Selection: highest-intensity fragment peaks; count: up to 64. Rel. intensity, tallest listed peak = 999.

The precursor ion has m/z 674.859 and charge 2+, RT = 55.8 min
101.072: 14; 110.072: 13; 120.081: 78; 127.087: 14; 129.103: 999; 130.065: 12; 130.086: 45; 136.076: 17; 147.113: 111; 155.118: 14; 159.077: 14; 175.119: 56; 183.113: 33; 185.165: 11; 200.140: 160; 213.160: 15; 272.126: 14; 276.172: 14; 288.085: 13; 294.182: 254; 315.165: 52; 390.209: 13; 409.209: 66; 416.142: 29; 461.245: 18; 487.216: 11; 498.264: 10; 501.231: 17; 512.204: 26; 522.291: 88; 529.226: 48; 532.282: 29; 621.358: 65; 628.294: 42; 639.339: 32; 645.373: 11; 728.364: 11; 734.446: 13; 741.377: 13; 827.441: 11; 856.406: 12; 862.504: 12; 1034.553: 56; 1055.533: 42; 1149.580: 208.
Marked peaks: {"immonium Q": 101.072, "immonium F": 120.081, "y1-H2O": 129.103, "y1-NH3": 130.086, "y1": 147.113, "b2-NH3": 183.113, "int. IV-CO": 185.165, "b2": 200.140, "int. IV": 213.160, "y2-H2O": 276.172, "int. DGD": 288.085, "y2": 294.182, "b3": 315.165, "y3": 409.209, "int. DGDQ": 416.142, "b5": 487.216, "y4": 522.291, "y5": 621.358, "y11++": 639.339, "b7": 728.364, "y6": 734.446, "y7": 862.504, "y9": 1034.553, "b10": 1055.533, "y10": 1149.580}
Possible peptides:
1. AKDGDQIVIDFK	very high, 99%
PTMs: none
Formula: C60H97N15O20
Backbone bonds with an ion: 10 of 11
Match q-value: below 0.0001
Organism: Paracoccus denitrificans
Order not shown by the fragments: G4-D5

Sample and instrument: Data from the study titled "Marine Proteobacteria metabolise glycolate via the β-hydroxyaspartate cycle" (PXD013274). The analysed material came from Paracoccus denitrificans PD1222. Recorded for this sample: strain: PD1222; material: cells; time: mid-exponential phase; extract: SDS lysate, tryptic peptides (SP3). Digested with trypsin. MS/MS acquired on Q Exactive.